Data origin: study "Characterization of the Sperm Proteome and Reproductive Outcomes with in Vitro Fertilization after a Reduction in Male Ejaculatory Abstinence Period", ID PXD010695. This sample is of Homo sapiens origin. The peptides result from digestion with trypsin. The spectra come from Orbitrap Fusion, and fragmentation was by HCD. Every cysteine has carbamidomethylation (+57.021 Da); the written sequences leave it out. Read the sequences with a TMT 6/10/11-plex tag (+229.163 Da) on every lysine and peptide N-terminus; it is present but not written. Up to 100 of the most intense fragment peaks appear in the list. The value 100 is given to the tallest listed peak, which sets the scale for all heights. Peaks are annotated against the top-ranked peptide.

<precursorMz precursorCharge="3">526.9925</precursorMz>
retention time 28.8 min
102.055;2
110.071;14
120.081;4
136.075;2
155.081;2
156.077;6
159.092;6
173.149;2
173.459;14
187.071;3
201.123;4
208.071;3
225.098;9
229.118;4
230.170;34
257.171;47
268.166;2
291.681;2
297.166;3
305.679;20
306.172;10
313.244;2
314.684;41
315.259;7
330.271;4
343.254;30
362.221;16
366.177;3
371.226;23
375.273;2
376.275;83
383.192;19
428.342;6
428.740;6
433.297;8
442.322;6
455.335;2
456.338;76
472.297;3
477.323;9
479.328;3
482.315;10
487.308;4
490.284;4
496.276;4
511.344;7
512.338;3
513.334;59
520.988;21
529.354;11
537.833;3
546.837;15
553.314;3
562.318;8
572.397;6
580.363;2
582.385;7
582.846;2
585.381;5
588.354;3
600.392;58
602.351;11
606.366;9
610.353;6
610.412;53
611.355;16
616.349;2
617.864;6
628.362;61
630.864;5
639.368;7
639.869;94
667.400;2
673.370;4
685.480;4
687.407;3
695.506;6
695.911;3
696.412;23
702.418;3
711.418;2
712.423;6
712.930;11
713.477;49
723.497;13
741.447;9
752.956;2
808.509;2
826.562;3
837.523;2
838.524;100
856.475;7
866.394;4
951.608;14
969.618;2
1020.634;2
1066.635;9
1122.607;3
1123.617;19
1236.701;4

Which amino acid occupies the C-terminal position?
Lysine, written K.

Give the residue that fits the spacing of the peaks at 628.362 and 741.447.
With a residue mass of 113.084, leucine or isoleucine (L/I) matches the gap of 113.085.

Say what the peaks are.
- y1 +K, 376.275
- y2 +H, 513.334
- y2 2+, 257.171
- y3 +N[Deamidated], 628.362
- y3 2+, 314.684
- y4 +L, 741.447
- y4 2+, 371.226
- y5 +D, 856.475
- y5 2+, 428.740
- y8 2+ +PGL, 562.318
- b1 +L, 343.254
- b2 +L, 456.338
- b4 +PG, 610.412
- b5 +L, 723.497
- b6 +D, 838.524
- b7 +L, 951.608
- b8 +N[Deamidated], 1066.635
- b9 2+ +H, 602.351
- y3-NH3 2+, 306.172
- y8-H2O 2+, 553.314
- y9-NH3 2+, 610.353
- a1, 315.259
- a2, 428.342
- a5, 695.506
- precursor-H2O 3+, 520.988
- int. PG, 155.081
- int. LD-CO, 201.123
- int. LD, 229.118
- int. LPG, 268.166
- int. LN[Deamidated]H, 366.177
- int. PGLD, 383.192
- int. PGLDL, 496.276
- Imm-H, 110.071
- tag ion, 230.170

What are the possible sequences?
LLPGLDLN[Deamidated]HK (99%)

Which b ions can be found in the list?
b1, b2, b4, b5, b6, b7, b8 and b9.

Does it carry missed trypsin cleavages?
None present.

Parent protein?
Neprilysin (MME, P08473), residues 674 to 683.